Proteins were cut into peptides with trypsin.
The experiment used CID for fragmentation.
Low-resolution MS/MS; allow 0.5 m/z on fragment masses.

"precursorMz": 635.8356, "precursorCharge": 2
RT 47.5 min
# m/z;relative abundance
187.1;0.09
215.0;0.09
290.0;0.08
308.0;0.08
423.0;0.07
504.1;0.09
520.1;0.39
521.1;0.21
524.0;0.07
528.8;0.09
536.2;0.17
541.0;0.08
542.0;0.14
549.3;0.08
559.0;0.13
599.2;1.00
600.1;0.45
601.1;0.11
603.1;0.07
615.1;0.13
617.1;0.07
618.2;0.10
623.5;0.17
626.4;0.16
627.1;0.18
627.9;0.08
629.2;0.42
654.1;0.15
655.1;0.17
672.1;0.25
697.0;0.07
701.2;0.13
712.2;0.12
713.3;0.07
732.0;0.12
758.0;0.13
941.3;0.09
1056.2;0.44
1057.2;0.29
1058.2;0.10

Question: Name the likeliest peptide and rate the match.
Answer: TIDNDIPVIDR [99%]

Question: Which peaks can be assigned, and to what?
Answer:
290.0,y2
599.2,y5
712.2,y6
941.3,y8
1056.2,y9
528.8,y9++
215.0,b2
559.0,b5
672.1,b6
541.0,b5-H2O
542.0,b5-NH3
654.1,b6-H2O
655.1,b6-NH3
600.1,y5 M+1
713.3,y6 M+1
1057.2,y9 M+1

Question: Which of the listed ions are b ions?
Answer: b2, b5 and b6.

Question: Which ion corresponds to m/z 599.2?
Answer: Ion: y5. m/z: 599.2. Corresponds to the last 5 residues (PVIDR), charge 1+.